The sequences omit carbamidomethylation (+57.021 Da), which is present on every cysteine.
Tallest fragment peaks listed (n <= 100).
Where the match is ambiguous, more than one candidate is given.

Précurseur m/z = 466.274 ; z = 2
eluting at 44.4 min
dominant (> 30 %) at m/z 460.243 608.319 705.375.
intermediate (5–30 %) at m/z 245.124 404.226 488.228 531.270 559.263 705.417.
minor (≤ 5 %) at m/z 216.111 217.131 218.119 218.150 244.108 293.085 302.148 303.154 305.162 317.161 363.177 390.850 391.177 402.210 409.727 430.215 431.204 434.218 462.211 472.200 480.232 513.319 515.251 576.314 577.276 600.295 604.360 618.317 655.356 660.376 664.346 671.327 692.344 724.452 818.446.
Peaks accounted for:
y2 +AK: 218.150
y3 +W: 404.226
y5 +FG: 608.319
y6 +P: 705.375
y7 +L: 818.446
y7^2: 409.727
int. GW-28: 216.111
int. GW: 244.108
int. PFG: 302.148
int. FGW: 391.177
int. FGWA: 462.211
int. PFGW: 488.228
int. PFGWA: 559.263
Peptide candidates:
1. LLPFGWAK | 0.98
Modifications: none
Monoisotopic mass: 930.5327 Da
Share of listed intensity explained: 59%
Cleavages seen: 5 of 7
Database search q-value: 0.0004
Source protein: Bacterial ceramide synthase (bcerS, A0A0H3C8X0)
Position in protein: 290-297
Residues whose order the peaks leave open: F4-G5, A7-K8

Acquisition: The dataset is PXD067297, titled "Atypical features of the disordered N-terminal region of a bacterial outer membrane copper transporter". Sample from Caulobacter vibrioides NA1000. Sample conditions: strain: NA1000; medium: PYE. Peptides were produced with trypsin as the protease. Recorded on timsTOF Pro.